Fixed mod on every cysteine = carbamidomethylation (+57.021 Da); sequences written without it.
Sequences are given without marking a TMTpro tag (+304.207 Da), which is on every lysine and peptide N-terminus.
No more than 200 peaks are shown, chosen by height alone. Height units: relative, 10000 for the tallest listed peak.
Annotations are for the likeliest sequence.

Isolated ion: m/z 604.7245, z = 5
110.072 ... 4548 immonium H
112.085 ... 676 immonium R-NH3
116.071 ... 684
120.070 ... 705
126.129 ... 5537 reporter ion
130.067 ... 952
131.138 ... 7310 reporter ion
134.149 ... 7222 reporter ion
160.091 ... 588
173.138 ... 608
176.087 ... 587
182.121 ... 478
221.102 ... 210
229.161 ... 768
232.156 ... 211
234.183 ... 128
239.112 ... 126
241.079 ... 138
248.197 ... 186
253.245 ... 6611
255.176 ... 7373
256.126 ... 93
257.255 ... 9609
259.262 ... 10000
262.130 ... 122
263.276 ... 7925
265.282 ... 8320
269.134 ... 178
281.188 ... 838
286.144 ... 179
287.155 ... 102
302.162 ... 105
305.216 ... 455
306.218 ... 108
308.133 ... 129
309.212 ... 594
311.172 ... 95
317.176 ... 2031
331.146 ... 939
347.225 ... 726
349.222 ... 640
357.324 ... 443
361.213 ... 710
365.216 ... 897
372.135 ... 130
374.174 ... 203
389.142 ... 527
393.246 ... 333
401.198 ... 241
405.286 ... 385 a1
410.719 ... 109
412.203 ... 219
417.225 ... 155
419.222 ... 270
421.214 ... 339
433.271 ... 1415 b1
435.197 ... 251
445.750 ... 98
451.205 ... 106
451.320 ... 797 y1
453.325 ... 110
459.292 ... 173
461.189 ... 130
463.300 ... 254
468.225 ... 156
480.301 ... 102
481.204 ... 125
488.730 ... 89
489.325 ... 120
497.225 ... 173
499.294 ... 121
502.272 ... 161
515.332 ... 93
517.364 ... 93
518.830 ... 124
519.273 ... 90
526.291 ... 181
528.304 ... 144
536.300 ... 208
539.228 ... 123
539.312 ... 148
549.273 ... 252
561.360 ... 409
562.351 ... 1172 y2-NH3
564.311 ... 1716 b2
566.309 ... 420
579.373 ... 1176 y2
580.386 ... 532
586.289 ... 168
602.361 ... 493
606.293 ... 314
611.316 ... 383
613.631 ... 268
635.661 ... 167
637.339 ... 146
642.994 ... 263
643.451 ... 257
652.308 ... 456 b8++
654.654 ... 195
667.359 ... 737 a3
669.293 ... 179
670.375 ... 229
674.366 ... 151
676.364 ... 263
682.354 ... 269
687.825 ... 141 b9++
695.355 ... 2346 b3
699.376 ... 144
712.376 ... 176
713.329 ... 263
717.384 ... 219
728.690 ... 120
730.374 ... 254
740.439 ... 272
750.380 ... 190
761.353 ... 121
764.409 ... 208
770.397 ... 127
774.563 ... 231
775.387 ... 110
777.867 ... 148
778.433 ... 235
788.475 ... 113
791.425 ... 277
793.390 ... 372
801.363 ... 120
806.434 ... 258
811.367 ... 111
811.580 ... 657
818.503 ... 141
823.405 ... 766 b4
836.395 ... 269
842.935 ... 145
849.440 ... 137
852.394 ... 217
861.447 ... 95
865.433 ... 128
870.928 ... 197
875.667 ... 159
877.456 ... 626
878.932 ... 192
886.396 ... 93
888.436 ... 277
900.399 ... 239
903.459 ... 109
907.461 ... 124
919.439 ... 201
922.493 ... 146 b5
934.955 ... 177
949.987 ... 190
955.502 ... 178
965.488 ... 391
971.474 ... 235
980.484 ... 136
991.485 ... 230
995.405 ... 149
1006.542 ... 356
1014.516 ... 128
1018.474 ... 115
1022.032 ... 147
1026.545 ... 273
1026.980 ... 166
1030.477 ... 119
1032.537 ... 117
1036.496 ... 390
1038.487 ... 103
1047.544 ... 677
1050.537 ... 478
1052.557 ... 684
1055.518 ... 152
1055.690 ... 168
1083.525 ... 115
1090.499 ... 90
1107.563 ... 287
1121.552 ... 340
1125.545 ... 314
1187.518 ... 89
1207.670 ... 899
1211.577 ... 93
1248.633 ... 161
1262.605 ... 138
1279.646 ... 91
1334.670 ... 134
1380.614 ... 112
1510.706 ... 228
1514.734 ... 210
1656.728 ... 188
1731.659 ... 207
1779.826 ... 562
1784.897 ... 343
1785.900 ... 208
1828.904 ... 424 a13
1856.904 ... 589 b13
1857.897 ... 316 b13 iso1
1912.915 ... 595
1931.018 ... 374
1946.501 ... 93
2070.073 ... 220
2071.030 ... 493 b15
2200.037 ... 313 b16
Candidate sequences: {"QMMQVDEHARPQTTLEQLQK": "99%"}
Modified residues: only the fixed ones | Elemental formula: C116[13C]14H217N33[15N]4O40S2 | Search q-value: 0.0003

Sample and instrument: The material is from Cricetulus griseus. Sample details: run type: fraction series; strain: CHO-K1 GS; material: cells; extract: tryptic peptides, high pH reversed-phase fraction; fraction: fraction 3. Proteins were subjected to digestion with trypsin. Acquired on timsTOF Pro.